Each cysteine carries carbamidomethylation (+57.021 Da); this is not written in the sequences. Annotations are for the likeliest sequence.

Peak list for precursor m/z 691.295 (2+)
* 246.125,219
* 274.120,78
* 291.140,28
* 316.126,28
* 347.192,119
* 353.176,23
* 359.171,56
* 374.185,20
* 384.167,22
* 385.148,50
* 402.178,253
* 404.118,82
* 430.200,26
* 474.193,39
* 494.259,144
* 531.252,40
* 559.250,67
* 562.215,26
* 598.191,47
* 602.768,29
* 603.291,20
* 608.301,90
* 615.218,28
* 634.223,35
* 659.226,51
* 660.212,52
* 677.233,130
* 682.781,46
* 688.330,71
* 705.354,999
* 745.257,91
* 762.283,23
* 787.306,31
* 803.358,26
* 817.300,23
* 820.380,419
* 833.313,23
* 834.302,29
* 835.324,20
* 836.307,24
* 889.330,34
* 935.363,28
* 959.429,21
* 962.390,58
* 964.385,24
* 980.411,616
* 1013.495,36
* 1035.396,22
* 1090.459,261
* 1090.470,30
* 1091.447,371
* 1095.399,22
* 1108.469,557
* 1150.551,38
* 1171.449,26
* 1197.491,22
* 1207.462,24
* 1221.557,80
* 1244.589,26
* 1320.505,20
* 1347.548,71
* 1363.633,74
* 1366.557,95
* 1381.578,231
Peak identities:
m/z 705.354: y6
m/z 980.411: y8
m/z 1108.469: y9
m/z 820.380: y7
m/z 1091.447: y9-NH3
m/z 1090.459: y9-H2O
m/z 402.178: b3
m/z 1381.578: precursor
m/z 246.125: a2
m/z 494.259: y4
m/z 677.233: b5
m/z 347.192: y3
m/z 608.301: y5
m/z 1221.557: y10
m/z 274.120: b2
m/z 688.330: y6-NH3
m/z 559.250: internal PNFAE
m/z 962.390: y8-H2O
m/z 359.171: internal PNF
m/z 660.212: b5-NH3
m/z 659.226: b5-H2O
m/z 385.148: b3-NH3
m/z 682.781: precursor-NH3^2
m/z 474.193: internal DPNF
m/z 602.768: y10-NH3^2
m/z 562.215: b4
m/z 803.358: y7-NH3
m/z 353.176: y6^2
m/z 1035.396: b8
m/z 384.167: b3-H2O
m/z 374.185: a3
Top candidate: CLQCDPNFAEK - firm
Modifications: only the fixed ones; Calculated monoisotopic mass: 1380.5802 Da; Backbone bonds with an ion: 8 of 10; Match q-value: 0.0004; Protein match: Izumo sperm-egg fusion protein 4 (Izumo4, D3Z690); Protein positions: 27-37; Species: Mus musculus; Precursor neutral mass: 1380.575 Da

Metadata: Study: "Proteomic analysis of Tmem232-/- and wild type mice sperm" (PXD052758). The sample was sourced from Mus musculus. Experimental condition: material: sperm from caudal epididymis; time: 8 weeks old; multiplexed genotypes: Tmem232 knockout and wild type. Cleavage enzyme: trypsin. For these measurements the instrument was timsTOF Pro. Processing: isotope clusters collapsed and converted to charge 1; other peaks left as measured.